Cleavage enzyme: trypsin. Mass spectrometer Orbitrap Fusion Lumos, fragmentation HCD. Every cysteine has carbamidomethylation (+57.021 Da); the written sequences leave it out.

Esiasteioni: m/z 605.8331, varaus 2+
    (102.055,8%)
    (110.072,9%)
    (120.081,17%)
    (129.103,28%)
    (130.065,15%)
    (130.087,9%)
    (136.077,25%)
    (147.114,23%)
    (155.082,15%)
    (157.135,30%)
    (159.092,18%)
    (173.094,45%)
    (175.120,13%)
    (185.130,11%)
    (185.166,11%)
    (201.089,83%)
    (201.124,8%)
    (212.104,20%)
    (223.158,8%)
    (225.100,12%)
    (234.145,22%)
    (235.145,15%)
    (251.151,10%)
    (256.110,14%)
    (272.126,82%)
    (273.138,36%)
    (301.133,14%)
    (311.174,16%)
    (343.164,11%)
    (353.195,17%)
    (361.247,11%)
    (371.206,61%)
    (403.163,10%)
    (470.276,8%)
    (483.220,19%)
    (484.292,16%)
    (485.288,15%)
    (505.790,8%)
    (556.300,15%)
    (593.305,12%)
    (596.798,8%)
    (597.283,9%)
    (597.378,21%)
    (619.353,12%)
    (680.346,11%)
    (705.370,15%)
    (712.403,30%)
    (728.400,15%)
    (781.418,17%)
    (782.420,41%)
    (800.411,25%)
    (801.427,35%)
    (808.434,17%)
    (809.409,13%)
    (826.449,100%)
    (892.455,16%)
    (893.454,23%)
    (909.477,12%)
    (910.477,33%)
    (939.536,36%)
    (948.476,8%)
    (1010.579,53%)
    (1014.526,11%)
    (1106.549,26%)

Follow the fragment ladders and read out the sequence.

Taking the precursor at m/z 605.8331 with its charge of 2+, we get a neutral mass of 1209.652 Da.

y ions, from the C-terminus, starting at water plus a proton (19.018):
y1 147.114: +128.096 = K
y2 234.145: +87.031 = S
y3 371.206: +137.061 = H
y4 484.292: +113.086 = L/I
y5 597.378: +113.086 = L/I
y6 712.403: +115.025 = D
y7 826.449: +114.046 = N
y8 939.536: +113.087 = L/I
y9 1010.579: +71.043 = A
From the final y ion to the whole peptide (MH+): 200.08 = perhaps A + E (order unknown)

In the b series, reading runs from the N-terminus and begins at a proton (1.007):
b2 201.089: +200.082 = perhaps A + E (order unknown)
b3 272.126: +71.037 = A

So far the sequence reads [gap 200.082]ALNDLLHSK, with masses in place of the unread parts. Mass does not tell L from I, so L stands for either.

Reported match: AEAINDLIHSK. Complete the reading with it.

AE weighs 200.080, for the gap of 200.082.
The whole peptide comes to 1209.635 Da, against 1209.652 measured.

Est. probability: 99%
Assigned peaks:
  826.449 y(7)
  201.089 b(2)
  272.126 b(3)
  371.206 y(3)
  1010.579 y(9)
  173.094 a(2)
  939.536 y(8)
  712.403 y(6)
  157.135 int AI-CO
  129.103 y(1)-H2O
  147.114 y(1)
  234.145 y(2)
  597.378 y(5)
  808.434 y(7)-H2O
  353.195 y(3)-H2O
  484.292 y(4)
  225.100 int HS
  343.164 int IND
  185.130 int AI
  251.151 int IH
  130.087 y(1)-NH3
  110.072 immonium H
  470.276 y(8)++
  223.158 int IH-CO
  505.790 y(9)++
  102.055 immonium E